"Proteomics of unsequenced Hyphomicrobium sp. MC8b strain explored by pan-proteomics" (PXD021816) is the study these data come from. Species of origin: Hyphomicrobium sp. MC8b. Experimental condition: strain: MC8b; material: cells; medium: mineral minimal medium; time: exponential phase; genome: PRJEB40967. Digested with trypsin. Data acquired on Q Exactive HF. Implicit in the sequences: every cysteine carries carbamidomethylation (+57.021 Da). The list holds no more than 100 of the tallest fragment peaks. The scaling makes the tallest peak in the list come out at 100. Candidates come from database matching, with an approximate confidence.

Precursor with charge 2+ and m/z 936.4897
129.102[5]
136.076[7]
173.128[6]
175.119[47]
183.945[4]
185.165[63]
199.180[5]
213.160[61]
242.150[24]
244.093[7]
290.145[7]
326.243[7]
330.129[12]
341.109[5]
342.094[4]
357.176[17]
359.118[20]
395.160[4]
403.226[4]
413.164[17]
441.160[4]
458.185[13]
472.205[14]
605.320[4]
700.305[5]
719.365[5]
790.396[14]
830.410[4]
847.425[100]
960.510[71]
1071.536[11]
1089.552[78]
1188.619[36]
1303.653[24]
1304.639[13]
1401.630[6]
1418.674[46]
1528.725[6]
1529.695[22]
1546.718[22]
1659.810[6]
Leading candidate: VIIQDDVEIGANTTIDR [99%]
Modified residues: none; Elemental formula: C79H134N22O30; Precursor mass error: +0.7 ppm; Explained intensity: 90%; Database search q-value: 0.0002; Residues the ladder does not order: V1-I2
Peak identities: 175.119 y1 +R, 290.145 y2 +D, 403.226 y3 +I, 605.320 y5 +TT, 719.365 y6 +N, 790.396 y7 +A, 847.425 y8 +G, 960.510 y9 +I, 1089.552 y10 +E, 1188.619 y11 +V, 1303.653 y12 +D, 1418.674 y13 +D, 1546.718 y14 +Q, 1659.810 y15 +I, 830.410 y15^2, 213.160 b2 +VI, 326.243 b3 +I, 1071.536 y10-18, 1401.630 y13-17, 1528.725 y14-18, 1529.695 y14-17, 185.165 a2, 242.150 IQ internal, 244.093 QD internal, 330.129 DDV internal, 357.176 IQD internal, 359.118 QDD internal, 458.185 QDDV internal, 472.205 IQDD internal